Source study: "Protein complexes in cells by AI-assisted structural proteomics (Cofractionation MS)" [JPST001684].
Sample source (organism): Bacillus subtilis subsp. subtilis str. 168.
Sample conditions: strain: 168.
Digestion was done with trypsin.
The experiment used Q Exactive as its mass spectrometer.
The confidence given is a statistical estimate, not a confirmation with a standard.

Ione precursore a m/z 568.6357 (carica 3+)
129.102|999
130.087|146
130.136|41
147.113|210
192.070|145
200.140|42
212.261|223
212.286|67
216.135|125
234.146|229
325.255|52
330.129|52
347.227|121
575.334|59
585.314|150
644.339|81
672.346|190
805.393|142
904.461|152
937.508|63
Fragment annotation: 147.113 y1, 234.146 y2, 347.227 y3, 575.334 y5, 805.393 y7, 904.461 y8, 585.314 b5, 672.346 b6, 129.102 y1-H2O, 130.087 y1-NH3, 216.135 y2-H2O, 330.129 VDD internal
Sequence: RINSNSKVDDVELSK
Confidence: very strong, 99%
Alternatives: none
PTMs: none
Calculated monoisotopic mass: 1702.8850 Da
Intensity explained: 78%
Neutral mass: 1702.885 Da